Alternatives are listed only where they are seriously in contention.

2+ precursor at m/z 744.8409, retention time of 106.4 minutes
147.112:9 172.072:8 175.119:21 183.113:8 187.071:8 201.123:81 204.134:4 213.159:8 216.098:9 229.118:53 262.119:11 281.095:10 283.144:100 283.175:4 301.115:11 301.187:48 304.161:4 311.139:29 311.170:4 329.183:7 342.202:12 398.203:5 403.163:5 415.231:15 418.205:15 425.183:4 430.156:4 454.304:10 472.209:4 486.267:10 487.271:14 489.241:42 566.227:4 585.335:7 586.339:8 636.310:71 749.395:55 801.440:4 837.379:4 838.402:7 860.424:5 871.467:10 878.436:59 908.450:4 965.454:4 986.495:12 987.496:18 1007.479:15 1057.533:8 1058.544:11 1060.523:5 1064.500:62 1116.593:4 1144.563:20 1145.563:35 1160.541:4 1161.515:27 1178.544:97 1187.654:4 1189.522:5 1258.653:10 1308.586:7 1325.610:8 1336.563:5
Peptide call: YFNGEELFANER
How sure: 0.99
Modified residues: none
Elemental formula: C67H93N17O22
Calculated mass: 1487.6681 Da
Matched intensity: 57%
Neutral mass: 1487.667 Da
Ion assignments: 172.072 internal NG | 175.119 y1 | 187.071 internal GE | 262.119 internal FN | 283.144 a2 | 301.115 internal NGE | 304.161 y2 | 311.139 b2 | 418.205 y3 | 425.183 b3 | 430.156 internal NGEE | 489.241 y4 | 636.310 y5 | 749.395 y6 | 860.424 y7-H2O | 878.436 y7 | 1007.479 y8 | 1064.500 y9 | 1160.541 y10-H2O | 1161.515 y10-NH3 | 1178.544 y10 | 1308.586 y11-NH3 | 1325.610 y11

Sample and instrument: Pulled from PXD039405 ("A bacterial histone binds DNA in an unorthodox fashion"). Recorded for this sample: organism: Bdellovibrio bacteriovorus; material: cells; extract: whole cell extract; method: Q Exactive, HCD, 120 min gradient. Peptides were produced with trypsin as the protease. How were the ions fragmented? By HCD.